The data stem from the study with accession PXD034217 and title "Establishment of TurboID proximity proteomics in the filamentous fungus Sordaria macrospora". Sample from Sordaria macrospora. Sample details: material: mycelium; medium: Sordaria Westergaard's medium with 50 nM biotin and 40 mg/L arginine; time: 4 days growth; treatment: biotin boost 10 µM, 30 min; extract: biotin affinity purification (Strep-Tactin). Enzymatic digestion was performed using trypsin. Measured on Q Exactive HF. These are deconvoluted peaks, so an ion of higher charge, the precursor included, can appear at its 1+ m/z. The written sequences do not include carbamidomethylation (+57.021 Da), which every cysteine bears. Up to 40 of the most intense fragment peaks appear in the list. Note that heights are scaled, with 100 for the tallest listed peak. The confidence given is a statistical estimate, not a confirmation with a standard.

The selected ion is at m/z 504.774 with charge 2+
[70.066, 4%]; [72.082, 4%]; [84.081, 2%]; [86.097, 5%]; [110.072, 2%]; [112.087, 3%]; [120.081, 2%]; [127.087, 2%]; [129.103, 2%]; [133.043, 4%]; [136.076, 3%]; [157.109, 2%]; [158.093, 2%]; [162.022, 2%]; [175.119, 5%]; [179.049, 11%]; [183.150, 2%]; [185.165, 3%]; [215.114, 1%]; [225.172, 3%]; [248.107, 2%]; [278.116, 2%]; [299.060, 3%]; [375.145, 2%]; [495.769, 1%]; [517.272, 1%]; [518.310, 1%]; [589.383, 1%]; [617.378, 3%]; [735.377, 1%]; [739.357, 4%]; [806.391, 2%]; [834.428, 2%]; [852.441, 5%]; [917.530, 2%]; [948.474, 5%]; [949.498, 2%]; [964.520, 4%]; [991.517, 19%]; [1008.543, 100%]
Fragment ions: {"y1": 175.119, "y6": 739.357, "y7": 852.441, "b4": 518.310, "b5": 617.378, "b7": 834.428, "y1-H2O": 157.109, "y1-NH3": 158.093, "y2-NH3": 215.114, "y3-NH3": 375.145, "a5": 589.383, "parent-H2O++": 495.769, "parent": 1008.543, "immonium V": 72.082, "immonium L/I": 86.097, "immonium R-NH3": 112.087, "immonium F": 120.081, "immonium C(cam)": 133.043}
Putative IDs:
1) RITFVCGR [secure, 99%]
PTMs: only the fixed ones | Calculated monoisotopic mass: 1007.5335 Da | Share of listed intensity explained: 66% | Bond coverage: 5 of 7 | Protein: Biotin carboxylase (SMACR_09567, A0A8S8ZG96) | Location: 1278-1285 | Measured neutral mass: 1007.533 Da